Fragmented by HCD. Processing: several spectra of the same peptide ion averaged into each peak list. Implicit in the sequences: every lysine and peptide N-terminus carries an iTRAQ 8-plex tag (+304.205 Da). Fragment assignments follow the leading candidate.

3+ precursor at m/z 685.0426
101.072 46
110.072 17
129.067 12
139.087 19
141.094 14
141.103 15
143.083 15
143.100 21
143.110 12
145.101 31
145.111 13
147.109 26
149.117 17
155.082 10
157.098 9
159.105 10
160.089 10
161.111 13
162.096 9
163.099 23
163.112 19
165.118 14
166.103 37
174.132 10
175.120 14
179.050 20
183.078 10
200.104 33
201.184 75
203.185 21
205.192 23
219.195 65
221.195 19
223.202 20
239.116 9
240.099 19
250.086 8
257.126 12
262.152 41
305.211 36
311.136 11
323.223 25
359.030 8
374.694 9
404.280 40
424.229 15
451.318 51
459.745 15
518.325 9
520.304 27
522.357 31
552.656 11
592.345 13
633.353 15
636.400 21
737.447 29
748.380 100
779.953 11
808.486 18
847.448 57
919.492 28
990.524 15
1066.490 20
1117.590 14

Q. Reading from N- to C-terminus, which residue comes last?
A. K, lysine.

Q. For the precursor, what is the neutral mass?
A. Neutral mass: 2052.106 Da; formula: (m/z − 1.00728) × 3.

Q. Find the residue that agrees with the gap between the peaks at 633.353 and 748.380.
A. The residue matching the gap of 115.027 is aspartate (D), residue mass 115.027.

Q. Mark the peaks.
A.
mz,ion
451.32,y1 +K
522.36,y2 +A
636.40,y3 +N
737.45,y4 +T
808.49,y5 +A
404.28,b1 +V
518.33,b2 +N
633.35,b3 +D
748.38,b4 +D
847.45,b5 +V
1117.59,b8 +AAQ
101.07,Imm-Q
305.21,cleaved tag

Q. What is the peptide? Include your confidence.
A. VNDDVAAQQATNAK
Match confidence: 99%